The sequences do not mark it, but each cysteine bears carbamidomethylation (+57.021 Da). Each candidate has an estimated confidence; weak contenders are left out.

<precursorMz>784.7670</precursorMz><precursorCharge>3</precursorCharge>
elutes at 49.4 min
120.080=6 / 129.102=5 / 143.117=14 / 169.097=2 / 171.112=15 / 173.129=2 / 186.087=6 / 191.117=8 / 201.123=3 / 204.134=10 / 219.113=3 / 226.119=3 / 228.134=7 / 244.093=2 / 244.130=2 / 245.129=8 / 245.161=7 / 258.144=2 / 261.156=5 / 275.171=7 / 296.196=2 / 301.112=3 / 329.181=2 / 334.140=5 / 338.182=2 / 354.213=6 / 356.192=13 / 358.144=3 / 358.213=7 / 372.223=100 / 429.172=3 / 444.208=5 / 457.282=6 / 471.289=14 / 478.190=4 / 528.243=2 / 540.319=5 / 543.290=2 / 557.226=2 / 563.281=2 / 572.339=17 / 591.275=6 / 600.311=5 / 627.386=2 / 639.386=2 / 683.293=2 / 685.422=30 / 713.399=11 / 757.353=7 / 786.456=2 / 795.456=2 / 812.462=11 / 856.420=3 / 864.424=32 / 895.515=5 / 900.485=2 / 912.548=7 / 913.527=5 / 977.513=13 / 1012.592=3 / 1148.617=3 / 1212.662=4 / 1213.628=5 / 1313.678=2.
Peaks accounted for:
120.080,imm(F)
129.102,y1-H2O+
143.117,a2+
169.097,internal PA
171.112,b2+
173.129,internal VT-CO
186.087,internal GQ
201.123,internal VT
204.134,y2+
226.119,internal QP
228.134,b3+
244.093,internal QD
245.129,internal PF
258.144,y3-NH3+
275.171,y3+
301.112,internal QDG
329.181,internal TVQ
338.182,b4-H2O+
354.213,y4-H2O+
356.192,b4+
358.213,internal PFI
372.223,y4+
429.172,internal QDGQ
444.208,internal TVQD
457.282,internal PFIV
471.289,y5+
540.319,y11-H2O++
572.339,y6+
600.311,b6+
685.422,y7+
713.399,b7+
812.462,b8+
912.548,y9+
1012.592,b10+
1212.662,y12+
Interpretation: GIGQPFIVTVQDGQQVLTVPAGK
Chance of being right: 0.99
Monoisotopic mass: 2351.2849 Da | Explained intensity: 71% | Cleavages seen: 15 of 22 | Measured neutral mass: 2351.279 Da

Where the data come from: Source organism: Homo sapiens. The fragments were produced by HCD.